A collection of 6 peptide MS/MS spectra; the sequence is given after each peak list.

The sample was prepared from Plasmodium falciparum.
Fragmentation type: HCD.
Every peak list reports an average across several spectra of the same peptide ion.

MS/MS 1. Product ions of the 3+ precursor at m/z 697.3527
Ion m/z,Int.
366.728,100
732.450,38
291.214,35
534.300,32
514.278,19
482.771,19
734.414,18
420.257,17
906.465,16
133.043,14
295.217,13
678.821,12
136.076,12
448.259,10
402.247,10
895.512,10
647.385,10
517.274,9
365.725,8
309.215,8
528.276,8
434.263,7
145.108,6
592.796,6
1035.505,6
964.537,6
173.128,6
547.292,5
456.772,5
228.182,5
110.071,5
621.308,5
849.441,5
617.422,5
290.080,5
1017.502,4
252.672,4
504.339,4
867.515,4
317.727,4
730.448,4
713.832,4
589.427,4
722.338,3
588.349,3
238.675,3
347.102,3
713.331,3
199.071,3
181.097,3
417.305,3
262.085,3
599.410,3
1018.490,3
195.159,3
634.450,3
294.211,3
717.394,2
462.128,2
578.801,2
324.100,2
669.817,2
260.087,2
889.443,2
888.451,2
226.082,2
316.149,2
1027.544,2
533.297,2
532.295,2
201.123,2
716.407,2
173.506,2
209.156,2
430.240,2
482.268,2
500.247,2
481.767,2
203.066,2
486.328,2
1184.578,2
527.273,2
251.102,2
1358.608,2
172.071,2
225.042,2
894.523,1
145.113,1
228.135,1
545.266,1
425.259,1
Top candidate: [iTRAQ4plex]-K[iTRAQ4plex]SIDYC[Carbamidomethyl]EGDSLNEK[iTRAQ4plex] (confidence 99%)
Annotated peaks: 133.043 C(cam) immonium, 136.076 Y immonium, 145.108 whole tag, 173.128 int. SI-CO, 201.123 int. SI, 203.066 int. DS, 209.156 b1++, 228.135 int. LN, 252.672 b2++, 260.087 int. GDS, 262.085 int. C[Carbamidomethyl]E-CO, 290.080 int. C[Carbamidomethyl]E, 291.214 y1, 309.215 b3++, 316.149 int. SID, 324.100 int. YC[Carbamidomethyl], 347.102 int. C[Carbamidomethyl]EG, 366.728 b4++, 402.247 y2-H2O, 417.305 b1, 420.257 y2, 448.259 b5++, 462.128 int. C[Carbamidomethyl]EGD, 486.328 b2-H2O, 504.339 b2, 517.274 y3-NH3, 528.276 b6++, 534.300 y3, 589.427 a3, 592.796 b7++, 599.410 b3-H2O, 617.422 b3, 621.308 b8++, 647.385 y4, 669.817 b9-H2O++, 678.821 b9++, 713.331 b10-H2O++, 713.832 b10-H2O++ isotope, 716.407 y5-H2O, 717.394 y5-NH3, 722.338 b10++, 732.450 b4, 734.414 y5, 849.441 y6, 867.515 a5, 888.451 y7-H2O, 889.443 y7-NH3, 895.512 b5, 906.465 y7, 1017.502 y8-H2O, 1018.490 y8-H2O isotope, 1035.505 y8, 1184.578 b7, 1358.608 y10

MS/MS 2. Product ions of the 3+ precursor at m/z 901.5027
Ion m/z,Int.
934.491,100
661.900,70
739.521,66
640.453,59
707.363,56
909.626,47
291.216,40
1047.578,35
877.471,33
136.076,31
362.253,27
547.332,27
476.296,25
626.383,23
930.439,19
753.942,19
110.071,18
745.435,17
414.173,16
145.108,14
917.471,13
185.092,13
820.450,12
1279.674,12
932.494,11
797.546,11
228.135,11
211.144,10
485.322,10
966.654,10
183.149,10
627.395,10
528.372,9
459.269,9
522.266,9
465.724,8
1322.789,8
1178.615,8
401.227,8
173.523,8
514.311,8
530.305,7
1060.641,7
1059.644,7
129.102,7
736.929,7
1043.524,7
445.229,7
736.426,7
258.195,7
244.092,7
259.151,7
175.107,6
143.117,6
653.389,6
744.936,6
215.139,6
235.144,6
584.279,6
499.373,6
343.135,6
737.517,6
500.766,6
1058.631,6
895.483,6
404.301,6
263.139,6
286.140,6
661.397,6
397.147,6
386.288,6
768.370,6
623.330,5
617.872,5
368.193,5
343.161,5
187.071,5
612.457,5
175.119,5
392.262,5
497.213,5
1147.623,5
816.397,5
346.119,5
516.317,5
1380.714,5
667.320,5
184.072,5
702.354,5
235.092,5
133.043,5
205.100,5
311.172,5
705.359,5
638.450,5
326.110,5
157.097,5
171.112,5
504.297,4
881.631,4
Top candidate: [iTRAQ4plex]-LGVLLVGIGGNNATTMLGGIC[Carbamidomethyl]ANAK[iTRAQ4plex] (confidence 99%)
Annotated peaks: 129.102 int. GV-CO, 133.043 C(cam) immonium, 143.117 int. GI-CO, 145.108 whole tag, 157.097 int. GV, 171.112 int. GI, 228.135 int. GIG, 258.195 b1, 291.216 y1, 343.135 int. GGNN, 346.119 int. C[Carbamidomethyl]AN, 362.253 y2, 386.288 a3, 459.269 y3-NH3, 476.296 y3, 530.305 y4-NH3, 547.332 y4, 612.457 a5, 640.453 b5, 707.363 y5, 739.521 b6, 820.450 y6, 877.471 y7, 881.631 a8, 909.626 b8, 917.471 y8-NH3, 934.491 y8, 966.654 b9, 1047.578 y9, 1178.615 y10, 1279.674 y11, 1322.789 b13, 1380.714 y12

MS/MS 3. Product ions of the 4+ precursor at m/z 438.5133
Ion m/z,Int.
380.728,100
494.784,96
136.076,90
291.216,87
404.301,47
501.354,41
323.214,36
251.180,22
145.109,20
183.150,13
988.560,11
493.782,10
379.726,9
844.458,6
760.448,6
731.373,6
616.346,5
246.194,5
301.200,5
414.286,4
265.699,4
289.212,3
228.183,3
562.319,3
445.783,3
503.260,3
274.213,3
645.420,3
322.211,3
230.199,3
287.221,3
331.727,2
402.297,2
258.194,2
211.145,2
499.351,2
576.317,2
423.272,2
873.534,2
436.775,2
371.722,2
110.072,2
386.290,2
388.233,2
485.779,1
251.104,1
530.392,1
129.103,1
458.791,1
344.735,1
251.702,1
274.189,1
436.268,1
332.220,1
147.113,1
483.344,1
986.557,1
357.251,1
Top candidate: [iTRAQ4plex]-IK[iTRAQ4plex]DDLDYVPLK[iTRAQ4plex] (confidence 99%)
Annotated peaks: 136.076 Y immonium, 145.109 whole tag, 183.150 int. PL-CO, 211.145 int. PL, 230.199 a1, 251.180 y3++, 258.194 b1, 265.699 b2++, 274.189 y1-NH3, 291.216 y1, 323.214 b3++, 371.722 b4-H2O++, 380.728 b4++, 386.290 y2-H2O, 388.233 int. K[iTRAQ4plex]D, 404.301 y2, 483.344 y3-H2O, 485.779 b6-H2O++, 494.784 b6++, 501.354 y3, 503.260 int. K[iTRAQ4plex]DD, 530.392 b2, 576.317 b7++, 616.346 int. K[iTRAQ4plex]DDL, 645.420 b3, 760.448 b4, 873.534 b5, 988.560 b6

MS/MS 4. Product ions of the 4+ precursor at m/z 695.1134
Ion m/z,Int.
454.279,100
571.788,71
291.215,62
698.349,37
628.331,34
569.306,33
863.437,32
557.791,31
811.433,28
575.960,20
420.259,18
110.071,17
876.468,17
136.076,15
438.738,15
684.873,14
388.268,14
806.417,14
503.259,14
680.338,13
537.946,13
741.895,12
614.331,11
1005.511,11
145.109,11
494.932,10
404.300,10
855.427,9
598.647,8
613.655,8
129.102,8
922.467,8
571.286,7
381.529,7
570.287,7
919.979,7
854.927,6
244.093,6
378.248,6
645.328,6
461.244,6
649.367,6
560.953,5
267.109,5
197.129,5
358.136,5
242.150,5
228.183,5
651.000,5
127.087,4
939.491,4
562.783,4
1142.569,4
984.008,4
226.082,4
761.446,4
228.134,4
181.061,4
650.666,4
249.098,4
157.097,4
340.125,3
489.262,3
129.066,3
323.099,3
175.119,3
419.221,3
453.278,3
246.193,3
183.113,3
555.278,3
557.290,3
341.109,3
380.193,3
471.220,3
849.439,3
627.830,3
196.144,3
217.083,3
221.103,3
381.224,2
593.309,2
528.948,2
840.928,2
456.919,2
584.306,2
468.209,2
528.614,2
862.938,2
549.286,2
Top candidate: [iTRAQ4plex]-K[iTRAQ4plex]TNEDEHLLNENIQIEDYK[iTRAQ4plex] (confidence 99%)
Annotated peaks: 110.071 H immonium, 136.076 Y immonium, 145.109 whole tag, 226.082 int. NE-H2O, 228.134 int. LN, 242.150 int. IQ, 244.093 int. NE, 249.098 int. EH-H2O, 267.109 int. EH, 291.215 y1, 340.125 int. NEN-H2O, 358.136 int. NEN, 380.193 int. EHL, 381.224 b4++, 381.529 b7+++, 419.221 b8+++, 438.738 b5++, 454.279 y2, 456.919 b9+++, 461.244 y6-H2O++, 471.220 int. LNEN, 494.932 b10+++, 503.259 b6++, 537.946 b11+++, 562.783 b7-H2O++, 569.306 y3, 571.788 b7++, 575.960 b12+++, 613.655 b13+++, 628.331 b8++, 680.338 y4-H2O, 684.873 b9++, 698.349 y4, 741.895 b10++, 761.446 b4, 806.417 b11++, 811.433 y5, 854.927 b12-NH3++, 855.427 b12-NH3++ isotope, 863.437 b12++, 876.468 b5, 919.979 b13++, 922.467 y6-NH3, 939.491 y6, 984.008 b14++, 1005.511 b6, 1142.569 b7

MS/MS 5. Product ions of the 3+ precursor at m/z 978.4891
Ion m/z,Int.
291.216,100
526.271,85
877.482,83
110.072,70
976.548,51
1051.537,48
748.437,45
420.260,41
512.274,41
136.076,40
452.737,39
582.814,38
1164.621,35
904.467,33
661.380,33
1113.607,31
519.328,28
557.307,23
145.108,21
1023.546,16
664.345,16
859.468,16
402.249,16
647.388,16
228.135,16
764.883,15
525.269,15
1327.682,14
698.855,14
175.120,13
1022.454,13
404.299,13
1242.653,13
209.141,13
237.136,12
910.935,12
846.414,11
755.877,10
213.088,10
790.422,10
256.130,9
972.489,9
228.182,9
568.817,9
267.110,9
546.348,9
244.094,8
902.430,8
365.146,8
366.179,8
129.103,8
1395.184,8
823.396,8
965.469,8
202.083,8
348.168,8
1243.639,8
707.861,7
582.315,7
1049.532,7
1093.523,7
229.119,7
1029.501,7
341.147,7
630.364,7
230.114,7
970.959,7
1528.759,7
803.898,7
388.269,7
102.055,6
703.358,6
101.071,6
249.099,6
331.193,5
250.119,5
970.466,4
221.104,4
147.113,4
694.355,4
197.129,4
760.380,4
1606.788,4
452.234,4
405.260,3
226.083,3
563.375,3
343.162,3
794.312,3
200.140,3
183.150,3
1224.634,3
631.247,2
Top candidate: [iTRAQ4plex]-K[iTRAQ4plex]EDENFIYSNYEHVETQVEK[iTRAQ4plex] (confidence 99%)
Annotated peaks: 101.071 Q immonium, 102.055 E immonium, 110.072 H immonium, 136.076 Y immonium, 145.108 whole tag, 200.140 int. QV-CO, 202.083 int. SN, 209.141 int. HV-CO, 226.083 int. EN-H2O, 228.135 int. QV, 229.119 int. VE, 230.114 int. TQ, 237.136 int. HV, 244.094 int. EN, 249.099 int. EH-H2O, 267.110 int. EH, 291.216 y1, 331.193 b3++, 348.168 int. EHV-H2O, 365.146 int. YSN, 366.179 int. EHV, 402.249 y2-H2O, 420.260 y2, 452.737 b5++, 519.328 y3, 526.271 b6++, 546.348 b2, 557.307 y8++, 582.814 b7++, 630.364 y4-NH3, 647.388 y4, 661.380 b3, 664.345 b8++, 694.355 y10-H2O++, 698.855 b9-H2O++, 703.358 y10++, 707.861 b9++, 748.437 y5, 755.877 b10-H2O++, 760.380 y11++, 764.883 b10++, 790.422 b4, 803.898 y12++, 846.414 b11++, 859.468 y6-H2O, 877.482 y6, 902.430 b12-NH3++, 904.467 b5, 910.935 b12++, 970.466 b13-H2O++, 970.959 b13-NH3++, 972.489 parent-H2O+++, 976.548 y7, 1023.546 a6, 1051.537 b6, 1093.523 b15++, 1113.607 y8, 1164.621 b7, 1224.634 y9-H2O, 1242.653 y9, 1243.639 y9 isotope, 1327.682 b8, 1528.759 b10, 1606.788 y12

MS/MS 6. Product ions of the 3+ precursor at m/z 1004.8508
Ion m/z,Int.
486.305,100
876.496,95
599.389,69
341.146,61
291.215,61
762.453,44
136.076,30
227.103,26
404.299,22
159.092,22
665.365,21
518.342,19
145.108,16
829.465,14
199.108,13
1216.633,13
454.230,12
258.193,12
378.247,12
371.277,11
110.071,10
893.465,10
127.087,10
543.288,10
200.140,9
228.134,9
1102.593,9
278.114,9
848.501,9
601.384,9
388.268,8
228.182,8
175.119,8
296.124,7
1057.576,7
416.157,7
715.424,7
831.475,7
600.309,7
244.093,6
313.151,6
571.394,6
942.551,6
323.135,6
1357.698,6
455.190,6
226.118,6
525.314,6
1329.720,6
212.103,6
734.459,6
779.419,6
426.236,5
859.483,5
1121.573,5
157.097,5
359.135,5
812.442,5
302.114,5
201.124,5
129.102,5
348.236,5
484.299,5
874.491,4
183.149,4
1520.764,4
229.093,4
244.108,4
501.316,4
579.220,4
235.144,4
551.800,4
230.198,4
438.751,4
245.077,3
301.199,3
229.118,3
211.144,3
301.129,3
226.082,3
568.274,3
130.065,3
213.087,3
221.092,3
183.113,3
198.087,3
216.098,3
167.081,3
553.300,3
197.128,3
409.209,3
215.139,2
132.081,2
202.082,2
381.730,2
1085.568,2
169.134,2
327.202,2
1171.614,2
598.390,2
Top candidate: [iTRAQ4plex]-LIDIYNPENIVYGGWDINNM[Oxidation]NLK[iTRAQ4plex] (confidence 99%)
Annotated peaks: 136.076 Y immonium, 145.108 whole tag, 159.092 W immonium, 199.108 int. PE-CO, 200.140 int. NI-CO, 201.124 int. ID-CO, 212.103 int. NP, 216.098 int. EN-CO, 221.092 int. YG, 226.082 int. EN-H2O, 227.103 int. PE, 228.134 int. NI, 229.093 int. NN, 229.118 int. ID, 230.198 a1, 244.093 int. EN, 244.108 int. GW, 258.193 b1, 278.114 int. YN, 291.215 y1, 301.129 int. GGW, 302.114 int. WD, 323.135 int. NPE-H2O, 327.202 int. NIV, 341.146 int. NPE, 359.135 int. GWD, 371.277 b2, 404.299 y2, 416.157 int. GGWD, 454.230 int. PENI, 455.190 int. NPEN, 486.305 b3, 501.316 y3-NH3, 518.342 y3, 553.300 int. PENIV, 571.394 a4, 599.389 b4, 601.384 y4-CH4SO, 715.424 y5-CH4SO, 734.459 a5, 762.453 b5, 779.419 y5, 829.465 y6-CH4SO, 848.501 a6, 876.496 b6, 893.465 y6, 942.551 y7-CH4SO, 1057.576 y8-CH4SO, 1085.568 b8-NH3, 1102.593 b8, 1121.573 y8, 1216.633 b9, 1329.720 b10, 1357.698 y11-CH4SO, 1520.764 y12-CH4SO